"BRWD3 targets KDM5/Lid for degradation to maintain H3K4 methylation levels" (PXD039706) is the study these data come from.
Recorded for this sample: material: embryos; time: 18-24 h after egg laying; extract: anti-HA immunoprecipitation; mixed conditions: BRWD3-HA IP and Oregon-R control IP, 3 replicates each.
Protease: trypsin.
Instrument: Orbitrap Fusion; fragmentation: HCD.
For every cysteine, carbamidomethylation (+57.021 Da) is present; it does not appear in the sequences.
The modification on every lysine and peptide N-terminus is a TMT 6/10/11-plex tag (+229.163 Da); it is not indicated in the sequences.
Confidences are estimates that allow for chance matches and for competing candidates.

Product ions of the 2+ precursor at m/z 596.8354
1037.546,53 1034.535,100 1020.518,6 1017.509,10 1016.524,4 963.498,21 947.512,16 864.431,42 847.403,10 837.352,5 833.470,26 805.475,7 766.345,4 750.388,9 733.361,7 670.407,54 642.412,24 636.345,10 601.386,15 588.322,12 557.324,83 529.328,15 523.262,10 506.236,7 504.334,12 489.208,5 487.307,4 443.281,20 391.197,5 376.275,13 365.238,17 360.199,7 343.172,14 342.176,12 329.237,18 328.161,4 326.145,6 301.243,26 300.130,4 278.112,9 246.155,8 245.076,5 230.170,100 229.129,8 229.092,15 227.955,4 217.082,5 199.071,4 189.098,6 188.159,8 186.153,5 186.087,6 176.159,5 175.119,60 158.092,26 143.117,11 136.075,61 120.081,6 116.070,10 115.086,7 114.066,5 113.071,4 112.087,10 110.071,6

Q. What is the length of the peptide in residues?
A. The peptide is 8 residues long.

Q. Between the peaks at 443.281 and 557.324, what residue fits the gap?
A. Delta = 114.043; match: asparagine (N) (residue mass 114.043).

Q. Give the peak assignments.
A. y1 (175.119); y2 (246.155); y3 (360.199); y4 (523.262); y5 (636.345); y6 (750.388); y7 (864.431); b1 (329.237); b2 (443.281); b3 (557.324); b4 (670.407); b5 (833.470); b6 (947.512); y1-NH3 (158.092); y2-NH3 (229.129); y3-NH3 (343.172); y4-NH3 (506.236); y6-NH3 (733.361); y7-NH3 (847.403); a1 (301.243); a3 (529.328); a4 (642.412); a5 (805.475); p-NH3(2+) (588.322); int(NA) (186.087); int(NN) (229.092); int(YN) (278.112); int(NNL) (342.176); int(NLY) (391.197); imm. R-NH3 (112.087); imm. Y (136.075); tag ion (230.170)

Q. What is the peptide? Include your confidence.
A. VNNLYNAR 99%

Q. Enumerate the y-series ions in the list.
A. y1, y2, y3, y4, y5, y6 and y7.

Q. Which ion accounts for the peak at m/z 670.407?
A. m/z 670.407 is due to b4, that is, the first 4 residues (VNNL), charge 1+.

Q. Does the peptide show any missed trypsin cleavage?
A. No missed sites.

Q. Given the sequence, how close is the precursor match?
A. Since the calculated m/z is 596.8354, the error works out to -0.1 ppm.